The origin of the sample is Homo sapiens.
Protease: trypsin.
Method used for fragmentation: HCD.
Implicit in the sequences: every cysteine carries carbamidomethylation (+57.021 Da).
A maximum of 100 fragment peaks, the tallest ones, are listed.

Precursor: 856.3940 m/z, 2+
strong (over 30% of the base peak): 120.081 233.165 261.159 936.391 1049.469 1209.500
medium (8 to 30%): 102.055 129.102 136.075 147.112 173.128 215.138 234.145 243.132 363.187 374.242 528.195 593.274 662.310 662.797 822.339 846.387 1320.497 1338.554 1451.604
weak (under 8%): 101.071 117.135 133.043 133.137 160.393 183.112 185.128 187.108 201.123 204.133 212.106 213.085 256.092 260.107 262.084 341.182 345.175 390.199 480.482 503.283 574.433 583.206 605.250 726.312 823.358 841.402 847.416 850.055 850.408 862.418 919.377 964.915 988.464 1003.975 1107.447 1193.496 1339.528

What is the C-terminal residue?
Residue: lysine (K).

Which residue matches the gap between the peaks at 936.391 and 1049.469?
The two peaks differ by 113.078; this matches leucine or isoleucine (L/I), residue mass 113.084.

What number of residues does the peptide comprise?
Residues: 14.

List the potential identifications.
LFLECLNNDTEESK - high, 99%

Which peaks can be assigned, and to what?
102.055 = E immonium; 120.081 = F immonium; 129.102 = y1-H2O; 133.043 = C(cam) immonium; 147.112 = y1; 215.138 = int. LE-CO; 233.165 = a2; 234.145 = y2; 243.132 = int. LE; 261.159 = b2; 345.175 = y3-H2O; 363.187 = y3; 374.242 = b3; 390.199 = int. FLE; 503.283 = b4; 593.274 = y5; 605.250 = y10^2; 726.312 = y12^2; 822.339 = y7; 919.377 = y8-NH3; 936.391 = y8; 1049.469 = y9; 1209.500 = y10; 1338.554 = y11; 1451.604 = y12

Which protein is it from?
Ubiquitin-protein ligase E3B (UBE3B, Q7Z3V4), residues 510 to 523.

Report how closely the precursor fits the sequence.
Theory gives m/z 856.3958; the error is then -2.1 ppm.

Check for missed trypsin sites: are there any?
None were missed.

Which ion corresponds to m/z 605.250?
m/z 605.250 corresponds to y10^2, i.e. the last 10 residues (CLNNDTEESK), charge 2+.